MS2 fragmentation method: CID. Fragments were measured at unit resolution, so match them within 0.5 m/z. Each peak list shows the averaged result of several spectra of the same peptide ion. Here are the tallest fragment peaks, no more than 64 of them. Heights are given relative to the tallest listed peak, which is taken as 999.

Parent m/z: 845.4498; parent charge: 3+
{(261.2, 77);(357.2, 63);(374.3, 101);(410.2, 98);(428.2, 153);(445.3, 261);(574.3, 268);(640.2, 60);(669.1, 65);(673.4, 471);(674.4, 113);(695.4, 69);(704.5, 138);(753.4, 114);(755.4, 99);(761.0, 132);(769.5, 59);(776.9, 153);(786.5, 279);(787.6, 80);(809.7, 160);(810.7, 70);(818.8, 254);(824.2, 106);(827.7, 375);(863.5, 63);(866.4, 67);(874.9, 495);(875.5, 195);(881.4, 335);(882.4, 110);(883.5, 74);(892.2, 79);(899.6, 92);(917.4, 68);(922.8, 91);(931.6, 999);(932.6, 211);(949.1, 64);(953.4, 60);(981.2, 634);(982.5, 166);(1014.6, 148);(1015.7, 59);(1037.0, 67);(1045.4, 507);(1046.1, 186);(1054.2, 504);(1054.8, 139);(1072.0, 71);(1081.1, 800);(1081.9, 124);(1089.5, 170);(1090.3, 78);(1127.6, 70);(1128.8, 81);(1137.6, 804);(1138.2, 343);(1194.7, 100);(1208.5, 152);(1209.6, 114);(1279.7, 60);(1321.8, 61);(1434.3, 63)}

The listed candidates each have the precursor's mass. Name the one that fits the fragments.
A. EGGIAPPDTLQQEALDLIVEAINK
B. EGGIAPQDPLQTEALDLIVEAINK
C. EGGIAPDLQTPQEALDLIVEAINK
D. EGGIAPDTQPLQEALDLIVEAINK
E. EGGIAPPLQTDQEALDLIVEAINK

Answer: C

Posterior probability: 99%
Assignments:
- y2, 261.2
- y3, 374.3
- y4, 445.3
- y5, 574.3
- y6, 673.4
- y7, 786.5
- y8, 899.6
- y9, 1014.6
- y10, 1127.6
- y14^2, 776.9
- y15^2, 827.7
- y19^2, 1054.2
- y20^2, 1089.5
- b4, 357.2
- b5, 428.2
- b7, 640.2
- b8, 753.4
- b9, 881.4
- b10, 982.5
- b13^2, 669.1
- b14^2, 704.5
- b15^2, 761.0
- b17^2, 874.9
- b18^2, 931.6
- b19^2, 981.2
- b20^2, 1045.4
- b21^2, 1081.1
- b22^2, 1137.6
- y7-NH3, 769.5
- b5-H2O, 410.2
- b9-H2O, 863.5
- b14-H2O^2, 695.4
- b16-H2O^2, 809.7
- b21-H2O^2, 1072.0
- b22-H2O^2, 1128.8
- y6 iso1, 674.4
- y7 iso1, 787.6
- b9 iso1, 882.4
- y9 iso1, 1015.7